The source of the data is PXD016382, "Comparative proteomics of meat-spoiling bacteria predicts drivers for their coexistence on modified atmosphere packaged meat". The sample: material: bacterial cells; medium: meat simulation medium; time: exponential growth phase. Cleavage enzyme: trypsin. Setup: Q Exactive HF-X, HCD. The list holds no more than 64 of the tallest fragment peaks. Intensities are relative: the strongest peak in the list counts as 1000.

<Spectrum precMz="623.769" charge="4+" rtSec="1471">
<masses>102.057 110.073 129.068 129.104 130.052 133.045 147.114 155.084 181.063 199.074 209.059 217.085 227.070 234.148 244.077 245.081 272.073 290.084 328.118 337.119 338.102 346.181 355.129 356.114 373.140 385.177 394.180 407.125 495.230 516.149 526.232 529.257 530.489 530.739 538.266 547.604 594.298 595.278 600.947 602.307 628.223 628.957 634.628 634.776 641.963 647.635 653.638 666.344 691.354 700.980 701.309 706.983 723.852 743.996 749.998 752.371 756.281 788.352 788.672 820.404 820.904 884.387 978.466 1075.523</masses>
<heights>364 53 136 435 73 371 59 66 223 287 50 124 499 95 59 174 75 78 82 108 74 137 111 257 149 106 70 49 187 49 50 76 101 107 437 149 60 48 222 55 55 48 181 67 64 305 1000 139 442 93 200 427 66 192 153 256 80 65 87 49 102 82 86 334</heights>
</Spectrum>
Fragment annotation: 147.114 y1, 234.148 y2, 394.180 y3, 495.230 y4, 594.298 y5, 691.354 y6, 346.181 y6++, 820.404 y7, 978.466 y9, 1075.523 y10, 538.266 y10++, 602.307 y11++, 666.344 y13++, 723.852 y14++, 752.371 y15++, 820.904 y16++, 547.604 y16+++, 600.947 y17+++, 634.628 y18+++, 653.638 y19+++, 706.983 y20+++, 530.489 y20++++, 749.998 y21+++, 245.081 b2, 129.104 y1-H2O, 529.257 y10-H2O++, 227.070 b2-H2O, 356.114 b3-H2O, 516.149 b4-H2O, 102.057 a1, 217.085 a2, 129.068 int(GA), 155.084 int(PG), 272.073 int(EC[+57.0215]-H2O), 290.084 int(EC[+57.0215]), 385.177 int(PGTE), 110.073 H immonium, 133.045 C(cam) immonium, 530.739 y20++++ isotope
Best match: EDEC[+57.0215]GTC[+57.0215]HGN[+0.9840]GAKPGTEPVTC[+57.0215]SK
Match confidence: 0.98
Chemical formula: C97H154N30O41S3
Theoretical neutral mass: 2491.0050 Da
Matched intensity: 74%
Bonds covered: 19 of 22
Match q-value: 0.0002
Protein: Chaperone protein DnaJ (dnaJ, A0A2R7ZZS2)
Location: 152-174
Precursor neutral mass: 2491.047 Da